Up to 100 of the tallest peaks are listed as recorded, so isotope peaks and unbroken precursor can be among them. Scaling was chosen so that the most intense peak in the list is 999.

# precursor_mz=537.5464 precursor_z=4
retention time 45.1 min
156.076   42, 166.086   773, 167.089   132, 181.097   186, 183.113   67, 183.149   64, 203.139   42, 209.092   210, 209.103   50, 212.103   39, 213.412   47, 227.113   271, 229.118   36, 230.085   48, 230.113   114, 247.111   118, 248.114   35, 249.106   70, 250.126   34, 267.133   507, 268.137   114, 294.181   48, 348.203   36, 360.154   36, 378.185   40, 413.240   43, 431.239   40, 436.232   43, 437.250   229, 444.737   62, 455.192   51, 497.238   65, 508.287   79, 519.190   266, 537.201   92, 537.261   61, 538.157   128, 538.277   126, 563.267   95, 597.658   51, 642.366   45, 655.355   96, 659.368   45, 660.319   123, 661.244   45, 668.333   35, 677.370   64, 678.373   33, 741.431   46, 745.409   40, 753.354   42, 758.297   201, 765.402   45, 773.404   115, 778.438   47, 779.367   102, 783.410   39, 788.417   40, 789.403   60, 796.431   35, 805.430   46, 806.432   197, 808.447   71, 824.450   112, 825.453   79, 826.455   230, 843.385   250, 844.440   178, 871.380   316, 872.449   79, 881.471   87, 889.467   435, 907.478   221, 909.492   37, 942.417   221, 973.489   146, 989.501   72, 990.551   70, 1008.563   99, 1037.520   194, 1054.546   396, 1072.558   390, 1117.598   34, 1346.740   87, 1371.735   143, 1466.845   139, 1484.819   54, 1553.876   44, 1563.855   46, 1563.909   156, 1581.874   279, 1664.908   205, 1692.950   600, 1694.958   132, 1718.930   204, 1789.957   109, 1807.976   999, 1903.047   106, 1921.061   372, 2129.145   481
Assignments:
ion	m/z
y2	227.113
y4	437.250
y5	508.287
y6	655.355
y7	783.410
y14	1563.909
y15	1692.950
b16	1807.976
b17	1921.061
y2-H2O	209.103
b2-H2O	209.092
b7-H2O	779.367
b9-H2O	989.501
b10-H2O	1117.598
b12-H2O	1346.740
b16-H2O	1789.957
b17-H2O	1903.047
int(PIH)	348.203
int(PIDERG)	668.333
Assignment: EPIDERGPIKTKQFAPIHA
Est. probability: 99%
Close rivals: none found
Formula: C97H155N27O28 | Monoisotopic mass: 2146.1535 Da | Matched intensity: 26% | Cleavages seen: 8 of 18 | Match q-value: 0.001 | Protein: ATP synthase F(1) complex subunit beta, mitochondrial (ATP5F1B, P06576) | Species: Homo sapiens | Neutral mass: 2146.156 Da | Residues whose order the peaks leave open: E1-D4, R6-K12, H18-A19

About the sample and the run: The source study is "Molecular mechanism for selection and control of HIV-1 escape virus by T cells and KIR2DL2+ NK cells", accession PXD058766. Species in the dataset: Homo sapiens and Human immunodeficiency virus 1. Experimental condition: strain: CD4.221-C*12:02; material: B lymphoblastoid cells; treatment: HIV-1 NL4-3 infection; genotype: virus wild type; time: 3 days post infection; extract: HLA class I peptides (W6/32 immunoprecipitation); fraction: odd fraction pool. The workflow contained no protease digestion step. Instrument = Q Exactive HF.